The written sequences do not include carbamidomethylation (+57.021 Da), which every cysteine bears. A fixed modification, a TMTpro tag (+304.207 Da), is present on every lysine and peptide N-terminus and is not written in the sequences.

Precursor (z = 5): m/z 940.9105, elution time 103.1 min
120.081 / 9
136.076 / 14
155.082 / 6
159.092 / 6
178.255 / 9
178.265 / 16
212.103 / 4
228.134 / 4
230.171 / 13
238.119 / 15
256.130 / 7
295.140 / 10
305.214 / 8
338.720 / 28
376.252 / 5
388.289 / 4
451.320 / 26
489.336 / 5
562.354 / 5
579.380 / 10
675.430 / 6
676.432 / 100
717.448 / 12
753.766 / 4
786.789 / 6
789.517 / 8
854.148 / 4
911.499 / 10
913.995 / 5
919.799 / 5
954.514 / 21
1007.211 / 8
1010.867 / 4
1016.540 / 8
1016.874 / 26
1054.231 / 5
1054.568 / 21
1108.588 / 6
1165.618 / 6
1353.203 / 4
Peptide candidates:
* ALLDFEDKNGDKVMAGDEWLFEGPGTYIPQK 0.99
Modified residues: only the fixed ones; Formula: C190[13C]28H335N41[15N]8O62S; Precursor error: +3.6 ppm; Share of listed intensity explained: 77%; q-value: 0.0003; Protein: Major vault protein (Mvp, Q9EQK5); Position in protein: 125-155; Protein's organism: Mus musculus
Fragment assignments:
120.08 F immonium
136.08 Y immonium
155.08 int. GP
159.09 W immonium
212.10 int. GPG
238.12 int. PGT-H2O
256.13 int. PGT
305.21 tag ion
338.72 y3^2+
376.25 b1
451.32 y1
489.34 b2
562.35 y2-NH3
579.38 y2
676.43 y3
717.45 b4
753.77 b12^3+
786.79 b13^3+
789.52 y4
854.15 b15^3+
911.50 b17^3+
914.00 b11^2+
954.51 b18^3+
1016.54 b19^3+
1016.87 b19^3+ M+1
1054.23 b20^3+
1108.59 b7

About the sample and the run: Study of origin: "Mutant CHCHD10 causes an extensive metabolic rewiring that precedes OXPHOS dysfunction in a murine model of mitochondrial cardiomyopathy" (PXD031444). Species: Mus musculus. Experimental condition: material: heart. Digestion enzyme: trypsin. Measured on Orbitrap Fusion Lumos (HCD).